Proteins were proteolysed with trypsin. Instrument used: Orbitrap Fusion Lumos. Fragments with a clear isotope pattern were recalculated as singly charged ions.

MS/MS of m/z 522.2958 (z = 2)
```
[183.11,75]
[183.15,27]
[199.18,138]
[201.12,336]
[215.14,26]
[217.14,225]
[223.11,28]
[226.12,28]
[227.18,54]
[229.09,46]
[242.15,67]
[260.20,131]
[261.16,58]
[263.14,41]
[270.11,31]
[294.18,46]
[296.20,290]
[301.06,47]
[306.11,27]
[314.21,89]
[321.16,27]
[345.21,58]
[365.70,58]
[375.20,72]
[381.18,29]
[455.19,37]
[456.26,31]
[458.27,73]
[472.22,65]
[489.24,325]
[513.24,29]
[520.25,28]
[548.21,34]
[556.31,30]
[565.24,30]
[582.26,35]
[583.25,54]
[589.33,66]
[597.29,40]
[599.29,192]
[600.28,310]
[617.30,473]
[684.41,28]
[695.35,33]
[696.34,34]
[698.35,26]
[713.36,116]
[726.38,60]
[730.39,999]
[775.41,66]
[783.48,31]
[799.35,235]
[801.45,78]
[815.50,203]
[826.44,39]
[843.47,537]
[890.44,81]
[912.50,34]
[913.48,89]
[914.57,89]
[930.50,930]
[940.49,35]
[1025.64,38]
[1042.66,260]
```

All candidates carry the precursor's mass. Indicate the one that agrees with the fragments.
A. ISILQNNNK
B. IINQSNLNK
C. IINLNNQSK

ISILQNNNK, choice A.

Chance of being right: 99%
Identified fragments: 183.11 is b2-H2O; 199.18 is internal IL-CO; 201.12 is b2; 227.18 is internal IL; 229.09 is internal NN; 242.15 is internal LQ; 261.16 is y2; 296.20 is b3-H2O; 314.21 is b3; 365.70 is y6^2; 375.20 is y3; 472.22 is y4-NH3; 489.24 is y4; 600.28 is y5-NH3; 617.30 is y5; 713.36 is y6-NH3; 730.39 is y6; 826.44 is y7-NH3; 843.47 is y7; 913.48 is y8-NH3; 930.50 is y8